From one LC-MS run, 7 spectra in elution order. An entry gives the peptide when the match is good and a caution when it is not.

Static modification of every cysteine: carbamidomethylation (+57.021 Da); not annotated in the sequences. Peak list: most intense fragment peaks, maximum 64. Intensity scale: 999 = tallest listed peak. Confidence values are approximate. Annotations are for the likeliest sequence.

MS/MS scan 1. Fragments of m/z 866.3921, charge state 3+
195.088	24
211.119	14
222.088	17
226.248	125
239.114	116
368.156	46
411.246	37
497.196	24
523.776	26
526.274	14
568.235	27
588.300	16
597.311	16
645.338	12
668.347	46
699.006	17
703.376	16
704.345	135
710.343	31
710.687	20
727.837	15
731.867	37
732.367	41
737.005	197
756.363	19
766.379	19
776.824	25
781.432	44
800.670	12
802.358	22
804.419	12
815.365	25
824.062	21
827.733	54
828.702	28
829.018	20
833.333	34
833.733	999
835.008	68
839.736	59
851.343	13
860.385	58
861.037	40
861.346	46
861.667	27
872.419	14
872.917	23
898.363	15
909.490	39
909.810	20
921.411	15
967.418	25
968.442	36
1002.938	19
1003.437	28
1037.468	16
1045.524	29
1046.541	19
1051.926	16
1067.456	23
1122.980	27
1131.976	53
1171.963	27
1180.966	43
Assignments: [(703.376, "y(7)"), (804.419, "y(8) +T"), (1045.524, "y(11) +PGS"), (731.867, "y(15)++"), (815.365, "y(16)++ +S(ph)"), (921.411, "y(18)++ +PD"), (756.363, "b(7)"), (968.442, "b(9) +PD"), (776.824, "b(14)++"), (766.379, "y(16)-H3PO4++"), (872.419, "y(18)-H3PO4++"), (1037.468, "b(10)-H3PO4"), (727.837, "b(14)-H3PO4++"), (833.733, "p-H3PO4+++"), (860.385, "p-H2O+++"), (732.367, "y(15)++ isotope"), (872.917, "y(18)-H3PO4++ isotope")]
Candidates, best first:
1. SSVDPNRPDS(ph)SSSRPGSTPSSSGLR - likely, 80%

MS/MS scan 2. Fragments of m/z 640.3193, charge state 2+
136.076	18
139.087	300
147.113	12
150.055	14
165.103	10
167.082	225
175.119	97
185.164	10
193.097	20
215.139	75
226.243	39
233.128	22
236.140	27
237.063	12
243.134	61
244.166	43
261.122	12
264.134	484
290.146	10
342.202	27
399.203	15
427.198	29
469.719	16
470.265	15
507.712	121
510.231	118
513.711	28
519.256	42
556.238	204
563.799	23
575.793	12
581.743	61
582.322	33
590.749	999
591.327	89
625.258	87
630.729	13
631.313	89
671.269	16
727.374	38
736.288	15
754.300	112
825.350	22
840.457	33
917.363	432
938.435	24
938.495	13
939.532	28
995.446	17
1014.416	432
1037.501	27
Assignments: [(147.113, "y(1) +K"), (244.166, "y(2) +P"), (825.350, "y(6)"), (938.435, "y(7) +I"), (469.719, "y(7)++"), (1037.501, "y(8) +V"), (519.256, "y(8)++"), (575.793, "y(9)++ +I"), (243.134, "b(2) +EI"), (342.202, "b(3) +V"), (727.374, "y(6)-H3PO4"), (840.457, "y(7)-H3PO4"), (939.532, "y(8)-H3PO4"), (470.265, "y(8)-H3PO4++"), (938.495, "b(8)-H3PO4"), (510.231, "b(8)-NH3++"), (215.139, "a(2)"), (591.327, "p-H3PO4++"), (631.313, "p-H2O++")]
Candidates, best first:
1. EIVIEERS(ph)PK - confident, 99%
Precursor mass error: +1.5 ppm | Explained intensity: 17% | Cleavages seen: 6 of 9 | Residues whose order the peaks leave open: E5-S8

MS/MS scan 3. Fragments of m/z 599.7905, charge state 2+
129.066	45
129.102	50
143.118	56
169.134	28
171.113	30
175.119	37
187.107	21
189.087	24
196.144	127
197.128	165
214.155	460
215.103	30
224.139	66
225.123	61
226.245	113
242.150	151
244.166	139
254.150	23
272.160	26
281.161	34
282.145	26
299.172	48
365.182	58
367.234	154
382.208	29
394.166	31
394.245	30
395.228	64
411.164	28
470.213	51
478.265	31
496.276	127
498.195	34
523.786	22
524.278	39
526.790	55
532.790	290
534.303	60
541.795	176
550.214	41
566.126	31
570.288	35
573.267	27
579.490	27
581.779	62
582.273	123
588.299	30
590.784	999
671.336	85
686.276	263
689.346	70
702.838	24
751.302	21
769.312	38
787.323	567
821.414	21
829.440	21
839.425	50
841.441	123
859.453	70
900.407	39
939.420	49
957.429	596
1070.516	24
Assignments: [(244.166, "y(2) +PK"), (411.164, "y(3) +S(ph)"), (498.195, "y(4) +S"), (686.276, "y(6) +ST"), (787.323, "y(7) +T"), (394.166, "y(7)++"), (900.407, "y(8) +L"), (957.429, "y(9) +G"), (1070.516, "y(10) +I"), (242.150, "b(2) +QI"), (299.172, "b(3) +G"), (129.102, "y(1)-H2O"), (588.299, "y(6)-H3PO4"), (689.346, "y(7)-H3PO4"), (769.312, "y(7)-H2O"), (859.453, "y(9)-H3PO4"), (939.420, "y(9)-H2O"), (470.213, "y(9)-H2O++"), (224.139, "b(2)-H2O"), (225.123, "b(2)-NH3"), (281.161, "b(3)-H2O"), (282.145, "b(3)-NH3"), (394.245, "b(4)-H2O"), (395.228, "b(4)-NH3"), (496.276, "b(5)-NH3"), (214.155, "a(2)"), (590.784, "p-H2O++"), (143.118, "internal IG-CO"), (171.113, "internal IG"), (189.087, "internal TS"), (254.150, "internal GLT-H2O"), (272.160, "internal GLT")]
Candidates, best first:
1. QIGLTSTSS(ph)PK - probable, 95%
Precursor mass error: +1.8 ppm | Explained intensity: 66% | Cleavages seen: 8 of 10 | Residues whose order the peaks leave open: S6-T7, P10-K11

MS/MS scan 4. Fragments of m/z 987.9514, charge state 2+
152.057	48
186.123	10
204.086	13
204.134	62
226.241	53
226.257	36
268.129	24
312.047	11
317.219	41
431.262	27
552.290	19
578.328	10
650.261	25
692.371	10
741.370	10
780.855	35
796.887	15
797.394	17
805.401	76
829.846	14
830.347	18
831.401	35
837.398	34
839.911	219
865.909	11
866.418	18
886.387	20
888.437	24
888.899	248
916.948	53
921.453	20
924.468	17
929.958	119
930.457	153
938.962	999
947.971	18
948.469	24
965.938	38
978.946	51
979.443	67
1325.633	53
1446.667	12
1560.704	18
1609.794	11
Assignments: [(204.134, "y(2) +GK"), (317.219, "y(3) +I"), (431.262, "y(4) +N"), (578.328, "y(5) +F"), (692.371, "y(7) +GG"), (1325.633, "y(14)"), (741.370, "y(15)++ +R"), (1609.794, "y(16) +Q"), (805.401, "y(16)++"), (888.899, "y(17)++ +S(ph)"), (650.261, "b(5)"), (829.846, "b(16)++"), (886.387, "b(17)++ +I"), (186.123, "y(2)-H2O"), (796.887, "y(16)-NH3++"), (839.911, "y(17)-H3PO4++"), (888.437, "y(18)-H3PO4++"), (268.129, "b(3)-H3PO4"), (552.290, "b(5)-H3PO4"), (1446.667, "b(15)-H3PO4"), (1560.704, "b(16)-H3PO4"), (780.855, "b(16)-H3PO4++"), (837.398, "b(17)-H3PO4++"), (865.909, "b(18)-H3PO4++"), (938.962, "p-H3PO4++"), (978.946, "p-H2O++"), (979.443, "p-NH3++"), (797.394, "y(16)-NH3++ isotope"), (830.347, "b(16)++ isotope"), (866.418, "b(18)-H3PO4++ isotope")]
Candidates, best first:
1. TPS(ph)QRPSTSSSSGGFNIGK - confident, 99%
Precursor mass error: +1.9 ppm | Explained intensity: 78% | Cleavages seen: 9 of 18 | Residues whose order the peaks leave open: T1-P2, P6-S12, G18-K19

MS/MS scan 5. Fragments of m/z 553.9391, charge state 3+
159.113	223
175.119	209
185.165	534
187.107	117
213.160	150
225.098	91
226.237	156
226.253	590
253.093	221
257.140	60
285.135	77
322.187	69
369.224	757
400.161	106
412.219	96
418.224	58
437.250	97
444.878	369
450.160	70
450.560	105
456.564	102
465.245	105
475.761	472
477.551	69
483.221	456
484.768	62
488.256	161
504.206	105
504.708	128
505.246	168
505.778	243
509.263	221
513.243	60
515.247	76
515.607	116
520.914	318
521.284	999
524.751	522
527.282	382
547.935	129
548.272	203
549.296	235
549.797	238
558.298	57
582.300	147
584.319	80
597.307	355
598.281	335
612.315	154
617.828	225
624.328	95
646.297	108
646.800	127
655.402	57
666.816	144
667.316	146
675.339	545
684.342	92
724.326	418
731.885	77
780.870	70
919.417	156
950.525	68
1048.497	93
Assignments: [(175.119, "y(1) +R"), (369.224, "y(3) +PP"), (1048.497, "y(9)"), (524.751, "y(9)++"), (598.281, "y(10)++ +F"), (666.816, "y(11)++ +H"), (444.878, "y(11)+++"), (724.326, "y(12)++ +D"), (483.221, "y(12)+++"), (780.870, "y(13)++ +L"), (520.914, "y(13)+++"), (213.160, "b(2) +VL"), (465.245, "b(4) +DH"), (612.315, "b(5) +F"), (646.297, "b(11)++"), (950.525, "y(9)-H3PO4"), (475.761, "y(9)-H3PO4++"), (549.296, "y(10)-H3PO4++"), (617.828, "y(11)-H3PO4++"), (675.339, "y(12)-H3PO4++"), (731.885, "y(13)-H3PO4++"), (597.307, "b(11)-H3PO4++"), (185.165, "a(2)"), (437.250, "a(4)"), (584.319, "a(5)"), (521.284, "p-H3PO4+++"), (547.935, "p-H2O+++"), (548.272, "p-NH3+++"), (225.098, "internal DH-CO"), (253.093, "internal DH"), (257.140, "internal HF-CO"), (285.135, "internal HF"), (400.161, "internal DHF"), (513.243, "internal LDHF"), (549.797, "y(10)-H3PO4++ isotope"), (646.800, "b(11)++ isotope"), (667.316, "y(11)++ isotope")]
Candidates, best first:
1. VLDHFPATSRS(ph)PPR - probable, 95%
Precursor mass error: +1.5 ppm | Explained intensity: 70% | Cleavages seen: 7 of 13 | Residues whose order the peaks leave open: P6-S11

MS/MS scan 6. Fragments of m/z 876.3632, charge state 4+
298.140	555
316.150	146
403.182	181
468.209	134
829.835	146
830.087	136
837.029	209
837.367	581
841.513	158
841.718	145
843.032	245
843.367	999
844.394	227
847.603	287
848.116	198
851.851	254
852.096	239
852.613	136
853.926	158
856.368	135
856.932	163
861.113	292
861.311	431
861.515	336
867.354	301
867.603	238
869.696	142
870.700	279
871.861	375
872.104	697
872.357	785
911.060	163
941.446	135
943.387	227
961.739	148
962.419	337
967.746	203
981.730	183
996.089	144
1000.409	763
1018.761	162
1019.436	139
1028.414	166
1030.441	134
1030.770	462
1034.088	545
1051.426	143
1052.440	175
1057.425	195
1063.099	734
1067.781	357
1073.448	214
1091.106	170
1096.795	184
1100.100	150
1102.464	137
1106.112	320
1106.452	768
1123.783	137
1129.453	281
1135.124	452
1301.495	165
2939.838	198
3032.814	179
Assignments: [(872.357, "y(7)"), (1301.495, "y(11)"), (943.387, "y(23)+++"), (1000.409, "y(25)+++ +GN"), (1034.088, "y(26)+++ +T"), (1063.099, "y(27)+++ +S"), (1106.112, "y(28)+++ +E"), (829.835, "y(28)++++"), (1135.124, "y(29)+++ +S"), (316.150, "b(3) +VSE"), (403.182, "b(4) +S"), (298.140, "b(3)-H2O"), (871.861, "p-H2O++++"), (872.104, "p-NH3++++"), (830.087, "y(28)++++ isotope"), (1106.452, "y(28)+++ isotope")]
Candidates, best first:
1. VSESTGNYEEDM(ox)EIHEVHVNDAETSS(ph)QNQK - possible, 40%
2. VSESTGNYEEDM(ox)EIHEVHVNDAETS(ph)SQNQK - unlikely, 30%
3. VSESTGNYEEDM(ox)EIHEVHVNDAET(ph)SSQNQK - unlikely, 20%

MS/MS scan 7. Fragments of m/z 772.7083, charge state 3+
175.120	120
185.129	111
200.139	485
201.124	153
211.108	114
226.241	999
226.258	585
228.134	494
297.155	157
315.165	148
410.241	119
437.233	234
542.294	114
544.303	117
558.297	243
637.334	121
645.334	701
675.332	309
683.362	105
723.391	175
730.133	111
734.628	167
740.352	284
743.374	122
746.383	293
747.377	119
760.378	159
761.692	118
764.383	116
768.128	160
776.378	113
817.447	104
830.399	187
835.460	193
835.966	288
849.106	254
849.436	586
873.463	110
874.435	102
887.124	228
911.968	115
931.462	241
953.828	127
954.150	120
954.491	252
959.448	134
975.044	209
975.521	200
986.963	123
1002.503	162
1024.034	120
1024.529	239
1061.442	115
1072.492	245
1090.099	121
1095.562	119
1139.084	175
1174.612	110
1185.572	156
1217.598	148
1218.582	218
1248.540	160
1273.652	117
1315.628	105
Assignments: [(175.120, "y(1) +R"), (746.383, "y(7)"), (874.435, "y(8) +Q"), (931.462, "y(9) +G"), (1002.503, "y(10) +A"), (645.334, "b(5)"), (1072.492, "b(8) +S(ph)FI"), (1185.572, "b(9) +I"), (544.303, "b(9)-H3PO4++")]
Candidates, best first:
1. LYRPDS(ph)FIIEAGQTPTNTGR - likely, 80%
2. LY(ph)RPDSFIIEAGQTPTNTGR - unlikely, 10%

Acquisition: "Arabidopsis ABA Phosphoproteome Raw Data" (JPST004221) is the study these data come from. Organism(s): Arabidopsis thaliana. Proteins were digested with trypsin. Fragmentation by HCD; spectra measured on Q Exactive.